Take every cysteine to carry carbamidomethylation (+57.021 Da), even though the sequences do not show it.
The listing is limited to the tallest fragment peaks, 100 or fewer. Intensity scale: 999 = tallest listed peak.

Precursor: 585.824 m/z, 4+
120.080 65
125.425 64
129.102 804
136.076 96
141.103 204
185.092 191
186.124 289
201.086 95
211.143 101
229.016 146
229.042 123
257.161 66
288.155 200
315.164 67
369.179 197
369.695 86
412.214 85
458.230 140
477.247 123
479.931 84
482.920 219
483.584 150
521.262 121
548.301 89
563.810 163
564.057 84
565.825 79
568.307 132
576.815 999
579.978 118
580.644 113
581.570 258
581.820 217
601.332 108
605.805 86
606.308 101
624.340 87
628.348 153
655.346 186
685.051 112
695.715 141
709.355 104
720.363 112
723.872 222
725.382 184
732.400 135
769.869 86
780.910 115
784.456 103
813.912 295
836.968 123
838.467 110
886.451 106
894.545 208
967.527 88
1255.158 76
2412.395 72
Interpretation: KQSNPLLIHVDTKAGHGAGKPTA [fairly confident]
Intensity explained: 29% | Backbone bonds with an ion: 10 of 22 | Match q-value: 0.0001 | Protein: Prolyl endopeptidase (PREP, P48147) | Protein's organism: Homo sapiens | Measured neutral mass: 2339.267 Da
Peak labels:
288.155 → y3 +PTA
601.332 → y7
369.695 → y8^2 +H
548.301 → y12^2
605.805 → y13^2 +D
655.346 → y14^2 +V
723.872 → y15^2 +H
482.920 → y15^3
836.968 → y17^2 +LI
628.348 → y19^3 +PL
257.161 → b2 +KQ
458.230 → b4 +SN
894.545 → b8
685.051 → b20^3
120.080 → b2-H2O^2
581.570 → precursor-NH3^4
581.820 → precursor-NH3^4 iso1
606.308 → y13^2 iso1

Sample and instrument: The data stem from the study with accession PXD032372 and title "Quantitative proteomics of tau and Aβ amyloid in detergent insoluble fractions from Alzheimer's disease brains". Sampled organism(s): Homo sapiens. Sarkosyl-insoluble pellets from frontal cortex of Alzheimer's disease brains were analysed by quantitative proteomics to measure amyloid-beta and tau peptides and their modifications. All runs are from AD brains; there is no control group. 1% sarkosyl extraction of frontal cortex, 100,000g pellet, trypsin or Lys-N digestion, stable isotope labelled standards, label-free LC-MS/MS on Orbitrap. Conditions of this sample: material: frontal cortex; clinical group: Alzheimer's disease. Enzyme used for proteolysis: Lys-N. MS/MS on Orbitrap Eclipse, fragmentation by HCD.